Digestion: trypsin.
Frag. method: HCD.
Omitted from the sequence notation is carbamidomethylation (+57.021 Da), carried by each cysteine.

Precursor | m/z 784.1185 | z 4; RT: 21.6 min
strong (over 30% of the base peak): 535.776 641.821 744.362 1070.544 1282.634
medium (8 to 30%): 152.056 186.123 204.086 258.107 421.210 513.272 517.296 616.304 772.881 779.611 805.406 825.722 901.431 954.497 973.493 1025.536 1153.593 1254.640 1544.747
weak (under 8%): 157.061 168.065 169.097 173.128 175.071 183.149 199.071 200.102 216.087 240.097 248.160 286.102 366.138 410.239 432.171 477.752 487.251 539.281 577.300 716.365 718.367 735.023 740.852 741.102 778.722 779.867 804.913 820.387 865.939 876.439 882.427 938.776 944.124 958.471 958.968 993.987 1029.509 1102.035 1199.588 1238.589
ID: SSEQGGLEGSGSAAGEGKPALSEEERQEQTK
Match confidence: 90%
Modified residues: none
Calculated monoisotopic mass: 3132.4443 Da
Precursor error: +0.2 ppm
Share of listed intensity explained: 18%
Cleavages seen: 11 of 30
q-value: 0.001
Neutral mass: 3132.445 Da
Peptide ends: one end was not made by the enzyme
Order taken from the database: G6-L7, E8-S12, G15-E16, G17-K18, P19-Q29, T30-K31
Fragment assignments:
b2-H2O: 157.061
b2: 175.071
y2: 248.160
b3-H2O: 286.102
b4: 432.171
y4-H2O: 487.251
y15^3+: 577.300
y13^2+: 772.881
precursor-H2O^4+: 779.611
precursor-NH3^4+: 779.867
y24^3+: 825.722
y26^3+: 882.427
y27^3+: 901.431
y28^3+: 944.124
y17^2+: 958.471
y17^2+ M+1: 958.968
y18^2+: 993.987
y19^2+: 1029.509
y13: 1544.747